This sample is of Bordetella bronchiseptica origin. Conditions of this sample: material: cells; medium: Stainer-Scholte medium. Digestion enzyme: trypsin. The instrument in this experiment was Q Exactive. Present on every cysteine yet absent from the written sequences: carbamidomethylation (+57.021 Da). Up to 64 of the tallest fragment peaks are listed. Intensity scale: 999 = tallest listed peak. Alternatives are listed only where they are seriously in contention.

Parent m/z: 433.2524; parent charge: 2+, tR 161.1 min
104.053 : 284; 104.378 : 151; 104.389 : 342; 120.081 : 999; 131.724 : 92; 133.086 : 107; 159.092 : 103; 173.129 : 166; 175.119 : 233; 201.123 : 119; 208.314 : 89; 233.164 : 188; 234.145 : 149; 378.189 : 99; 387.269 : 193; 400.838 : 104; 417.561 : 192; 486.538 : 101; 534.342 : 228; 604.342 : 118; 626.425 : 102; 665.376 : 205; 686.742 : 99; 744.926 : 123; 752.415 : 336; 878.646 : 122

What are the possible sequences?
LSMFVLR
How sure: secure
Also possible: none

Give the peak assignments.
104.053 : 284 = imm(M); 104.378 : 151 = unknown; 104.389 : 342 = unknown; 120.081 : 999 = imm(F); 131.724 : 92 = unknown; 133.086 : 107 = unknown; 159.092 : 103 = unknown; 173.129 : 166 = a2; 175.119 : 233 = y1; 201.123 : 119 = b2; 208.314 : 89 = unknown; 233.164 : 188 = unknown; 234.145 : 149 = unknown; 378.189 : 99 = unknown; 387.269 : 193 = y3; 400.838 : 104 = unknown; 417.561 : 192 = unknown; 486.538 : 101 = unknown; 534.342 : 228 = y4; 604.342 : 118 = unknown; 626.425 : 102 = unknown; 665.376 : 205 = y5; 686.742 : 99 = unknown; 744.926 : 123 = unknown; 752.415 : 336 = y6; 878.646 : 122 = unknown

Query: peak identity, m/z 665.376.
Peak at m/z 665.376, assigned y5: the last 5 residues (MFVLR), charge 1+.